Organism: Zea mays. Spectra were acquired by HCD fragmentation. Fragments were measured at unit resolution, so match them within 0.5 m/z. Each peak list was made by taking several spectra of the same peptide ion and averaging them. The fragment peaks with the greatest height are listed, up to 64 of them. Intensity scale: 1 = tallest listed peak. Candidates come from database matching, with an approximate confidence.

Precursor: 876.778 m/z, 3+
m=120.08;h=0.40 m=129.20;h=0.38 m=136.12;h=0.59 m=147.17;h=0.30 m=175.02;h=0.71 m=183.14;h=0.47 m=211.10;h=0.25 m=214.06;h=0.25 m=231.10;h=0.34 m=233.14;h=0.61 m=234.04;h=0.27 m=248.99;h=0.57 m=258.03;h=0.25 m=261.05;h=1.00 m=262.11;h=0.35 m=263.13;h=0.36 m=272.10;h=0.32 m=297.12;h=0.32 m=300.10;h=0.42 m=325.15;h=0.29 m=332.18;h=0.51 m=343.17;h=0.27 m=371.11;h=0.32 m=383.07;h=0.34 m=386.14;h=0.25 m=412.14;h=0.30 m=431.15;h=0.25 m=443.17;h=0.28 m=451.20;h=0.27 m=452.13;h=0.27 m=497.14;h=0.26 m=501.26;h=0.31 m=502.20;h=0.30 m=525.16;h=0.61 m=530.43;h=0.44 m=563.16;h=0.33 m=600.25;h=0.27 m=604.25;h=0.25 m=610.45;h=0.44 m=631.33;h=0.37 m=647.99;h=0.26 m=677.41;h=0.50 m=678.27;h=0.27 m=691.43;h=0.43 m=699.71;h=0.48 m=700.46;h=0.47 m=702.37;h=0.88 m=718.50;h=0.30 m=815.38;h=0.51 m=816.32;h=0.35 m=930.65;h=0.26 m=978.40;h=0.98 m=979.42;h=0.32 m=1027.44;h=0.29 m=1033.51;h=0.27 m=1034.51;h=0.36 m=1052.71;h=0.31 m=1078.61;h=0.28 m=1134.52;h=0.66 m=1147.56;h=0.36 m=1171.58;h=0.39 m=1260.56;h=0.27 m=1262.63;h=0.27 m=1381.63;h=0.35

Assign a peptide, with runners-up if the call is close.
IFYTPEGQLSTEQGVYIAEAVANK
Assignment confidence: secure
Other possibilities: nothing close

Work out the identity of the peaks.
120.08 [immonium F] | 136.12 [immonium Y] | 147.17 [y1] | 233.14 [a2] | 261.05 [y2 or b2] | 332.18 [y3] | 431.15 [y4] | 497.14 [a4] | 502.20 [y5] | 525.16 [b4] | 604.25 [b5-18] | 631.33 [y6] | 702.37 [y7] | 815.38 [y8] | 816.32 [y8 M+1] | 978.40 [y9] | 979.42 [y9 M+1] | 1052.71 [y20^2] | 1134.52 [y11] | 1262.63 [y12]

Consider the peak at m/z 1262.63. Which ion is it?
Peak at m/z 1262.63, assigned y12: the last 12 residues (QGVYIAEAVANK), charge 1+.

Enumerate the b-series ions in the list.
b4.

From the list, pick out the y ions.
y1, y3, y4, y5, y6, y7, y8, y9, y11, y12 and y20.